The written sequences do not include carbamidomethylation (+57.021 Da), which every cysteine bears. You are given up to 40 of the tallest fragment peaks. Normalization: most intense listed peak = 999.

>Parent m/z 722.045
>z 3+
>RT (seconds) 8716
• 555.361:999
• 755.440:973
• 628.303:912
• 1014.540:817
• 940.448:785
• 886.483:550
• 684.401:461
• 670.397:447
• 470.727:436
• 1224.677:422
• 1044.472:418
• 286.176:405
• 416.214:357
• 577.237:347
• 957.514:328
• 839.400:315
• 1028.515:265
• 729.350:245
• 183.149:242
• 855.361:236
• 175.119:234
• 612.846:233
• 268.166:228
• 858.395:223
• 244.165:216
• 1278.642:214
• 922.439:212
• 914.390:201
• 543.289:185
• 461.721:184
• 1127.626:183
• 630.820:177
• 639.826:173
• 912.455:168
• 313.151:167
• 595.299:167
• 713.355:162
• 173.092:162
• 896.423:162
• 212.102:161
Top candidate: RVDEQPNTPLGAMAEPAVIR (confidence 99%)
Modifications: none
Neutral mass: 2163.113 Da
Residues the ladder does not order: R1-Q5, P6-N7, P16-I19
Annotated peaks:
| m/z | ion |
|---|---|
| 175.119 | y1 |
| 212.102 | internal PN |
| 268.166 | internal PLG |
| 313.151 | internal PNT |
| 461.721 | b8-H2O++ |
| 470.727 | b8++ |
| 555.361 | y5 |
| 595.299 | b11-H2O++ |
| 612.846 | y12++ |
| 628.303 | b5 |
| 630.820 | b12-H2O++ |
| 639.826 | b12++ |
| 684.401 | y6 |
| 755.440 | y7 |
| 839.400 | b7 |
| 886.483 | y8 |
| 912.455 | a8 |
| 922.439 | b8-H2O |
| 940.448 | b8 |
| 957.514 | y9 |
| 1014.540 | y10 |
| 1127.626 | y11 |
| 1224.677 | y12 |
| 1278.642 | b12 |

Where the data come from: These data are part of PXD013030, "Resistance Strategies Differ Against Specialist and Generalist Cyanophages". The sample: organism: Synechococcus; treatment: uninfected. Cleaved with trypsin. Setup: Q Exactive, HCD.